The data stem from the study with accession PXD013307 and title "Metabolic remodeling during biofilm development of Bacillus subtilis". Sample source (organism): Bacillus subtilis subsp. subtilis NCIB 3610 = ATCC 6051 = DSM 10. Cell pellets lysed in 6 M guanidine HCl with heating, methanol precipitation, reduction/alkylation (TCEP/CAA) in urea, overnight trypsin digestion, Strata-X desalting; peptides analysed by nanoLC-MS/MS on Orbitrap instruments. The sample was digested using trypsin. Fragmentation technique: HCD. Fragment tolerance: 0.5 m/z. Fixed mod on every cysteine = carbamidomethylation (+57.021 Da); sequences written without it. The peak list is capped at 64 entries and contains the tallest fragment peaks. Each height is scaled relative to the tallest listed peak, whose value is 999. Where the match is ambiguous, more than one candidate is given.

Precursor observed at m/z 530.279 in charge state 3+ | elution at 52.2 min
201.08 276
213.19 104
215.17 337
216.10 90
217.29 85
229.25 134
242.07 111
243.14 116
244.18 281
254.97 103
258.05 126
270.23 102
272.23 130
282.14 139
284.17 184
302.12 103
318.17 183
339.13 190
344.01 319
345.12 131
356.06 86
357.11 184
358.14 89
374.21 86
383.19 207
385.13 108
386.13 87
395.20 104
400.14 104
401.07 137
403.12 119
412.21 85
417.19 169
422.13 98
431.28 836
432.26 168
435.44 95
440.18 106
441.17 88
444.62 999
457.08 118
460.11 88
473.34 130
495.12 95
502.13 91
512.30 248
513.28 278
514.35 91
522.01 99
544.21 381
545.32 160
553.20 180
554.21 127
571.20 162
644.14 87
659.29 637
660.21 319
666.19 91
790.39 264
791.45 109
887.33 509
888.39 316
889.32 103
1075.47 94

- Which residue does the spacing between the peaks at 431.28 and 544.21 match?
  The match is leucine or isoleucine (L/I): gap 112.93, residue mass 113.08.

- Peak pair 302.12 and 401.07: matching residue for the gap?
  The peaks are 98.95 apart, matching valine (V) with residue mass 99.07.

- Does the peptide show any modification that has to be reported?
  The answer is no.

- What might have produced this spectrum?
  TISVIGMPMDLGQAR
Conf.: secure
Next best: n/a

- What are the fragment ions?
  215.17 = b2, 284.17 = b3-H2O, 302.12 = b3, 357.11 = y3-NH3, 374.21 = y3, 383.19 = b4-H2O, 400.14 = b8^2+, 401.07 = b4, 431.28 = y4, 432.26 = y4 M+1, 444.62 = y8^2+, 544.21 = y5, 545.32 = y5 M+1, 553.20 = b6-H2O, 571.20 = b6, 644.14 = y12^2+, 659.29 = y6, 660.21 = y6 M+1, 790.39 = y7, 791.45 = y7 M+1, 887.33 = y8, 888.39 = y8 M+1, 1075.47 = y10